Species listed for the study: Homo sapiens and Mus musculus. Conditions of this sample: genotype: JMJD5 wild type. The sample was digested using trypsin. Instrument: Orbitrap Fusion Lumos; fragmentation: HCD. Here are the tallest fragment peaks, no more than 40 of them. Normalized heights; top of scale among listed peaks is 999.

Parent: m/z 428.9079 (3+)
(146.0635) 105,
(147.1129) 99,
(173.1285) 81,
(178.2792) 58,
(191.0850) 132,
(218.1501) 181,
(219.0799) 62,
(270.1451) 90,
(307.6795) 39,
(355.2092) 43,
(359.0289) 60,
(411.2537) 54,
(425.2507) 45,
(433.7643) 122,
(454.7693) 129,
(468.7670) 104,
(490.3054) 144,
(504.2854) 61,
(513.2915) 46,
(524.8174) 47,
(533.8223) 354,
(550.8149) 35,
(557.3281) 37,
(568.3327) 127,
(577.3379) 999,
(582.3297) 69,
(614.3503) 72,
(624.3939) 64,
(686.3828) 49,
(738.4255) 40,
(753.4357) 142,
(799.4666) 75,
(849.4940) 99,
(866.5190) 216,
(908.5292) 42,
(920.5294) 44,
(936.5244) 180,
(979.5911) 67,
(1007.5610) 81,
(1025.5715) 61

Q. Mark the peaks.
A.
y1 147.1129
y2 218.1501
y3 355.2092
y5 624.3939
y6 753.4357
y7 866.5190
y7++ 433.7643
y8++ 490.3054
y9++ 533.8223
y10++ 577.3379
b2 219.0799
y7-NH3 849.4940
y7-NH3++ 425.2507
y9-H2O++ 524.8174
y10-H2O++ 568.3327
a2 191.0850

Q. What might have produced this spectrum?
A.
#1 MSSLLERLHAK [99%]

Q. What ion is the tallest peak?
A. The ion at m/z 577.3379 is y10++, corresponding to the last 10 residues (SSLLERLHAK), charge 2+.

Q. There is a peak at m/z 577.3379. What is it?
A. m/z 577.3379 represents y10++, namely the last 10 residues (SSLLERLHAK), charge 2+.